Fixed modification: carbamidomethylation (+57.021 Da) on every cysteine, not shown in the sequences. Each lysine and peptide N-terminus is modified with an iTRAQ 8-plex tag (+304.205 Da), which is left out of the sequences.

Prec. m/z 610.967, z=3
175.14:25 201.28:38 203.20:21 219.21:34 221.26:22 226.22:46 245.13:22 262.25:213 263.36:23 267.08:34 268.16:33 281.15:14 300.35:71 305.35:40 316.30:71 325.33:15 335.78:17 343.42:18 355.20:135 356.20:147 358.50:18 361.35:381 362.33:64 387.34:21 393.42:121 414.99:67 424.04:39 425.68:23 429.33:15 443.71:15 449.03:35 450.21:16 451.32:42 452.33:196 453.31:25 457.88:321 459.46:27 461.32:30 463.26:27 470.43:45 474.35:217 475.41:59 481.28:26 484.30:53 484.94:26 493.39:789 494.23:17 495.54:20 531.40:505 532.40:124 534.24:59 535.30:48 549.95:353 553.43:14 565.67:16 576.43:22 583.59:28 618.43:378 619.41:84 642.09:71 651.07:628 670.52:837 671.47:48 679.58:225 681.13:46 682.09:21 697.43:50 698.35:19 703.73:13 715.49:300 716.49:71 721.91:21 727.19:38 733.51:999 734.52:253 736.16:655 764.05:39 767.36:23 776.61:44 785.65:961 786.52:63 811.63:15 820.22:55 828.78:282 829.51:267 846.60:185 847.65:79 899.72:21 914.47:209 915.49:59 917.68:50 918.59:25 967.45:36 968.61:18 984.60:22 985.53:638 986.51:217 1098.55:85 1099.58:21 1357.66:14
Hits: {"M[Oxidation]M[Oxidation]ADEALDSGLVSR": "almost certain, 99%"}
PTMs: oxidation on M1 and oxidation on M2
Monoisotopic mass: 1829.8806 Da
Share of listed intensity explained: 79%
Cleavages seen: 11 of 13
From protein: Delta(3,5)-Delta(2,4)-dienoyl-CoA isomerase, mitochondrial (Ech1, Q62651)
Identified fragments: 175.14: y1; 262.25: y2; 361.35: y3; 474.35: y4; 531.40: y5; 618.43: y6; 733.51: y7; 846.60: y8; 424.04: y8^2; 917.68: y9; 459.46: y9^2; 452.33: b1; 393.42: b4^2; 914.47: b5; 457.88: b5^2; 985.53: b6; 493.39: b6^2; 1098.55: b7; 549.95: b7^2; 651.07: b9^2; 1357.66: b10; 679.58: b10^2; 736.16: b11^2; 785.65: b12^2; 828.78: b13^2; 670.52: b10-18^2 or b3; 362.33: y3 M+1; 453.31: b1 M+1; 475.41: y4 M+1; 532.40: y5 M+1; 619.41: y6 M+1; 734.52: y7 M+1; 847.65: y8 M+1; 915.49: b5 M+1; 918.59: y9 M+1; 986.51: b6 M+1; 1099.58: b7 M+1

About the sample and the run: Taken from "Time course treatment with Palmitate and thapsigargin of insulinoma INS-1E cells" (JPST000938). The sample material stems from Rattus rattus. Sample details: material: INS-1E insulinoma cells; strain: INS-1E. enzyme=trypsin. Acquired on LTQ Orbitrap Velos with CID. The fragment scans are low resolution (about ±0.5 m/z).